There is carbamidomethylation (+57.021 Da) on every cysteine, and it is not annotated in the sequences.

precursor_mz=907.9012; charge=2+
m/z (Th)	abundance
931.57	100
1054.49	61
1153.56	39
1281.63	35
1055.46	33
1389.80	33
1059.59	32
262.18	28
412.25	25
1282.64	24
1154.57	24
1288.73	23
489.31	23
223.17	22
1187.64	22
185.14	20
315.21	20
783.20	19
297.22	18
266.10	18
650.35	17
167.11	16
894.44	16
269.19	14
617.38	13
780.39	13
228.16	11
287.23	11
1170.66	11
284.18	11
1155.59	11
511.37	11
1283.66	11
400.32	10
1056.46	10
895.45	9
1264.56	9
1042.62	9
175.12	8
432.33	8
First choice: SYPSVQVCNYQGPCR (very high)
Theoretical neutral mass: 1813.7876 Da
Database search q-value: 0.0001
Species: Exaiptasia diaphana
Order taken from the database: S1-Y2, P3-V5, P13-C14
Fragment matches:
m/z 1054.49: y8+
m/z 1153.56: y9+
m/z 1281.63: y10+
m/z 1055.46: y8+ M+1
m/z 1282.64: y10+ M+1
m/z 1154.57: y9+ M+1
m/z 489.31: y4+
m/z 223.17: a2+
m/z 783.20: y13++
m/z 894.44: y7+
m/z 617.38: y5+
m/z 780.39: y6+
m/z 895.45: y7+ M+1
m/z 1264.56: y10-NH3+
m/z 175.12: y1+
m/z 432.33: y3+

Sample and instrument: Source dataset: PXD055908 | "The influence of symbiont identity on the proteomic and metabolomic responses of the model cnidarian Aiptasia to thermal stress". Sample from Exaiptasia diaphana. Enzyme: trypsin. The instrument in this experiment was Orbitrap Fusion Lumos; ions were fragmented by HCD. MS2 resolution: low (0.5 m/z tolerance).